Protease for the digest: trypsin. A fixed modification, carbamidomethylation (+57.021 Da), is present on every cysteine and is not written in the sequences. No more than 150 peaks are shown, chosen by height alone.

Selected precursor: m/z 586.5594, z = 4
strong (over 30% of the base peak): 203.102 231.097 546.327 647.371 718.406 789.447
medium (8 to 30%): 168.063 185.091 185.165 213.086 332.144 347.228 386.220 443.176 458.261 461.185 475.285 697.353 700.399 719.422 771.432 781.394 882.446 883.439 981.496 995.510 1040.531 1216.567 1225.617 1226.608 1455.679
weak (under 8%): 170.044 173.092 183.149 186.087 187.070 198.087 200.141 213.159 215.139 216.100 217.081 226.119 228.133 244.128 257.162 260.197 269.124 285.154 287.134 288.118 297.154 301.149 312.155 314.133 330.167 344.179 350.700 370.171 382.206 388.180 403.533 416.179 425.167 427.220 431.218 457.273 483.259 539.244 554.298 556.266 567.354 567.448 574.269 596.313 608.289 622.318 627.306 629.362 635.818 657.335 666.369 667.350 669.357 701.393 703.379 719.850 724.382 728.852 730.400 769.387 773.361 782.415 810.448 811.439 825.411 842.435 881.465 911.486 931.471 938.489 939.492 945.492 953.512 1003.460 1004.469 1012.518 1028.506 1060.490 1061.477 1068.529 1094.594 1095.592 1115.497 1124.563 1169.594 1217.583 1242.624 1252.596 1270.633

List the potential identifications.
{"TETELTDGRGPIAGGVAATAQSLK": 0.99}

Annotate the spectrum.
173.092 AT internal, 186.087 AGG internal, 198.087 QS-18 internal, 203.102 a(2), 213.086 b(2)-18, 215.139 LT internal, 216.100 QS internal, 217.081 TD internal, 226.119 AAT-18 internal, 228.133 GVA internal, 231.097 b(2), 244.128 AAT internal, 260.197 y(2), 269.124 AQS-18 internal, 285.154 AGGV internal, 287.134 AQS internal, 301.149 TAQ internal, 312.155 LTD-18 internal, 314.133 b(3)-18, 330.167 LTD internal, 332.144 b(3), 344.179 TEL internal, 347.228 y(3), 350.700 y(7)-18^2, 386.220 y(8)-18^2, 388.180 TAQS internal, 443.176 b(4)-18, 457.273 y(4)-18, 458.261 y(4)-17, 461.185 b(4), 475.285 y(4), 546.327 y(5), 556.266 b(5)-18, 574.269 b(5), 627.306 b(12)-17^2, 629.362 y(6)-18, 635.818 b(12)^2, 647.371 y(6), 700.399 y(7)-18, 701.393 y(7)-17, 718.406 y(7), 719.850 b(15)-17^2, 769.387 b(16)-17^2, 771.432 y(8)-18, 789.447 y(8), 1003.460 b(9), 1004.469 b(9)+i, 1060.490 b(10), 1242.624 a(12), 1252.596 b(12)-18, 1270.633 b(12)

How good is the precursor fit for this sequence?
Expected m/z 586.5592; deviation +0.3 ppm.

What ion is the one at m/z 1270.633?
At m/z 1270.633: b(12), corresponding to the first 12 residues (TETELTDGRGPI), charge 1+.